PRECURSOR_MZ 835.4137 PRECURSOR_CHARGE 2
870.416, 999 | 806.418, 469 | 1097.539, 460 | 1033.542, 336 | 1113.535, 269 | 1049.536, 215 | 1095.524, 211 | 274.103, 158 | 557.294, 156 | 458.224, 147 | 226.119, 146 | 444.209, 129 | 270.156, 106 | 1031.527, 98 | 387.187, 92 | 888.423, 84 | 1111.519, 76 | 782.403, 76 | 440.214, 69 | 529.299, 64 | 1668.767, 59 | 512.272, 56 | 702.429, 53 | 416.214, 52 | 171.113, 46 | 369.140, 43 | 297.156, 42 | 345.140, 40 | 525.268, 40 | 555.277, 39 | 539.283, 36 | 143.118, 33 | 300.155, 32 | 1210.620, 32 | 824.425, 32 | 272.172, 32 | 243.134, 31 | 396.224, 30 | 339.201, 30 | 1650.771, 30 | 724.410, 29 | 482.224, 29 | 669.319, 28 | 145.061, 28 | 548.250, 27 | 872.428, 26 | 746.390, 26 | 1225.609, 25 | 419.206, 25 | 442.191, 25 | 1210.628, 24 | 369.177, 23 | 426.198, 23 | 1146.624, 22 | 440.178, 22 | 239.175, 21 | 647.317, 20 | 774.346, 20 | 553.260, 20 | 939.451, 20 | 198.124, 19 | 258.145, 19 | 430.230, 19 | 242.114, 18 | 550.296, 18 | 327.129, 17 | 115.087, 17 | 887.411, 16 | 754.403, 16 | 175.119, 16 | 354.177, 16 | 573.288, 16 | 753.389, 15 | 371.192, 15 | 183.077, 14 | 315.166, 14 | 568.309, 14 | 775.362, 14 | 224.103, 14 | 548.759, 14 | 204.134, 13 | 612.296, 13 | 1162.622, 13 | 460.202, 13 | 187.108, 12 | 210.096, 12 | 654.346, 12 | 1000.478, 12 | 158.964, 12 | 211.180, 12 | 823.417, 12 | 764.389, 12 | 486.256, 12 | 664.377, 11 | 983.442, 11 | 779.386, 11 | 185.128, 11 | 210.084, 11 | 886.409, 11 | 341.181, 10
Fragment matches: {"a2": 143.118, "b2": 171.113, "y1": 175.119, "b3": 258.145, "y2": 272.172, "SGE internal": 274.103, "b4-H2O": 297.156, "GEL internal": 300.155, "b4": 315.166, "LPQ internal": 339.201, "P[Oxidation]QV internal": 341.181, "SGEL internal": 387.187, "a5": 416.214, "y3": 419.206, "b5-H2O": 426.198, "b5": 444.209, "a6": 529.299, "b6-H2O": 539.283, "y4": 548.250, "y9-NH3++": 548.759, "b6": 557.294, "y5": 647.317, "b7": 654.346, "b8-H2O": 764.389, "b8": 782.403, "y7-CH4SO": 824.425, "y7-H2O": 870.416, "y7": 888.423, "y9-CH4SO": 1049.536, "y9-H2O": 1095.524, "y9": 1113.535, "y10-CH4SO": 1162.622}
Best hit: AVSGELPQP[Oxidation]QVEM[Oxidation]PR (moderate, 65%)

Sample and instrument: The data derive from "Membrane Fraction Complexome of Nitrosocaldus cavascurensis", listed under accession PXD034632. The biological source of the sample is Candidatus Nitrosocaldus cavascurensis. The study investigates the subunit composition of the archaeal ammonia monooxygenase (AMO) complex using blue-native PAGE complexome profiling of membrane protein complexes. This dataset covers the thermophilic ammonia-oxidizing archaeon Nitrosocaldus cavascurensis, grown as a bioreactor batch culture; selected gel bands from one membrane preparation were analysed by mass spectrometry. Experimental condition: material: cell membrane fraction; medium: freshwater medium with 1 mM ammonium chloride and 1 mM pyruvate; setting: bioreactor batch culture at 68 °C, pH 7.0; extract: n-dodecyl-beta-D-maltoside solubilized membrane proteins, blue-native PAGE gel bands. Protease used: trypsin. The data come from Q Exactive HF. Multiply charged fragments may be listed at their singly charged m/z, since the data were charge-deconvoluted.